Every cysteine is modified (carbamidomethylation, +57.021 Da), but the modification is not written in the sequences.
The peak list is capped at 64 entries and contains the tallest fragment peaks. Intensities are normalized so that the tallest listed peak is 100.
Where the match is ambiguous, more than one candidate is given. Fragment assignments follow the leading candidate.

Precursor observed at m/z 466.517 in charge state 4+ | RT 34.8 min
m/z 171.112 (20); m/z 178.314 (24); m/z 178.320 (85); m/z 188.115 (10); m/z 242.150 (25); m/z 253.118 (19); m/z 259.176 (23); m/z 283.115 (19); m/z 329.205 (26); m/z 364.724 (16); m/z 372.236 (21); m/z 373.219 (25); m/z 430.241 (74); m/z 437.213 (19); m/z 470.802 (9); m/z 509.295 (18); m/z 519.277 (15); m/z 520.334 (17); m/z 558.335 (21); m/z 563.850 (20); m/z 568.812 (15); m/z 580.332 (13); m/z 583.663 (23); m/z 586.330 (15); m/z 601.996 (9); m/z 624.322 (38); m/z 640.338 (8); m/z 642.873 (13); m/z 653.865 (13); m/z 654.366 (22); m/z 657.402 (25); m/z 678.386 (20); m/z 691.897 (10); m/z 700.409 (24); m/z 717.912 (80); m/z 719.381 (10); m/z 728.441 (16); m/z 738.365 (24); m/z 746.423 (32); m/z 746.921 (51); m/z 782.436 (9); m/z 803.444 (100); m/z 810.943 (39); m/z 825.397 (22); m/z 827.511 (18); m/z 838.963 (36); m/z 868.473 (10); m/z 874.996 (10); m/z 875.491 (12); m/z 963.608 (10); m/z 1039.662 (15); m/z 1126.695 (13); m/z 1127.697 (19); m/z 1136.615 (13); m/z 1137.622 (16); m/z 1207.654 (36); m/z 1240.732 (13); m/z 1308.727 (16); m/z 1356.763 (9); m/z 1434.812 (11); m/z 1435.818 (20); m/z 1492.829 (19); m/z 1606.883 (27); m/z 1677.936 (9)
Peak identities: y6 = 640.338; y18++ = 875.491; z4 = 372.236; z5 = 509.295; z6 = 624.322; z7 = 738.365; z8 = 825.397; z10++ = 519.277; z11 = 1136.615; z11++ = 568.812; z12 = 1207.654; z13++ = 653.865; z14 = 1434.812; z14++ = 717.912; z15++ = 746.423; z16++ = 803.444; z17++ = 838.963; b2 = 171.112; b3 = 242.150; c3 = 259.176; c4 = 373.219; c5 = 430.241; c6 = 558.335; c7 = 657.402; c7++ = 329.205; c8 = 728.441; c8++ = 364.724; c9 = 827.511; c10++ = 470.802; c11 = 1039.662; c11++ = 520.334; c12 = 1126.695; c12++ = 563.850; c13 = 1240.732; c14++ = 678.386; c15 = 1492.829; c15++ = 746.921; c16++ = 782.436; c17++ = 810.943; c18++ = 874.996; c18+++ = 583.663; z11+H = 1137.622; z14+H = 1435.818; z16+H = 1606.883; z17+H = 1677.936
Sequence: LGANGKVAVIVSNDHAGKL, 99%
PTMs: none | Chemical formula: C81H139N25O25 | Share of listed intensity explained: 76% | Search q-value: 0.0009 | Protein: IgGFc-binding protein (FCGBP, Q9Y6R7) | Species: Homo sapiens | Observed mass: 1862.039 Da | Residues whose order the peaks leave open: none

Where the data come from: Sample species: Homo sapiens. Sample details: method: Orbitrap Fusion Lumos, chymotrypsin digest, EThcD. Peptides were generated by digestion with chymotrypsin. For these spectra the fragmentation method was EThcD.